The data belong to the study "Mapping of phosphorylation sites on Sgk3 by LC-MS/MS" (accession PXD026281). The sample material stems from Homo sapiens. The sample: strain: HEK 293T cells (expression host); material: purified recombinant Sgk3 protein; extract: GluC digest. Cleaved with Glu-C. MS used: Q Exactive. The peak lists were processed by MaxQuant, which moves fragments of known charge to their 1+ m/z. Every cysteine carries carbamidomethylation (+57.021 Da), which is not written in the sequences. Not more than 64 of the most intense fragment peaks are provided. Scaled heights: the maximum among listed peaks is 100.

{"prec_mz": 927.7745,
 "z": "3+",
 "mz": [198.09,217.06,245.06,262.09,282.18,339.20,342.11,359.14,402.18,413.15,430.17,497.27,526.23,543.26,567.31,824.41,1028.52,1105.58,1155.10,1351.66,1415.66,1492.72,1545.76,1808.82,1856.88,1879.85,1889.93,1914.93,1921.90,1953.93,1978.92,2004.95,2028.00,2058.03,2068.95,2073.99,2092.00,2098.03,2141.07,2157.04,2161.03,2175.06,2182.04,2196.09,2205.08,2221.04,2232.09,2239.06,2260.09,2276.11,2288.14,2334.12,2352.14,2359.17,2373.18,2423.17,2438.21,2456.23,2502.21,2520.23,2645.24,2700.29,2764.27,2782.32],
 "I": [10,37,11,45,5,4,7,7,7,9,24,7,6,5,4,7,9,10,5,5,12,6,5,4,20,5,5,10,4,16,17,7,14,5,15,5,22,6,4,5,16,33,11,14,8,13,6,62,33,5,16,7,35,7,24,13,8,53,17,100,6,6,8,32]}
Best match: M(ox)NPALGIDCLHKGTNDM(ox)KQQHVIE
Confidence: 90%
Could also be: none found
Modifications: oxidation on M1 and oxidation on M17
Elemental formula: C115H189N35O39S3
Bonds covered: 10 of 23
Protein: T-complex protein 1 subunit epsilon (CCT5, P48643)
Organism: Homo sapiens
Measured neutral mass: 2780.302 Da
Fragment ions:
198.09 → b_2-CH4SO
245.06 → b_2-NH3
262.09 → b_2
282.18 → int(PAL)
339.20 → int(PALG)
342.11 → b_3-NH3
359.14 → b_3
402.18 → a_4
413.15 → b_4-NH3
430.17 → b_4
497.27 → y_4
526.23 → b_5-NH3
543.26 → b_5
567.31 → int(PALGID)
1028.52 → y_8
1351.66 → y_12-CH4SO
1415.66 → y_12
1889.93 → y_16-CH4SO
1953.93 → y_16
2004.95 → y_17-CH4SO
2068.95 → y_17
2175.06 → y_19-CH4SO
2182.04 → y_18
2221.04 → y_19-H2O
2239.06 → y_19
2288.14 → y_20-CH4SO
2334.12 → y_20-H2O
2352.14 → y_20
2359.17 → y_21-CH4SO
2423.17 → y_21
2456.23 → y_22-CH4SO
2502.21 → y_22-H2O
2520.23 → y_22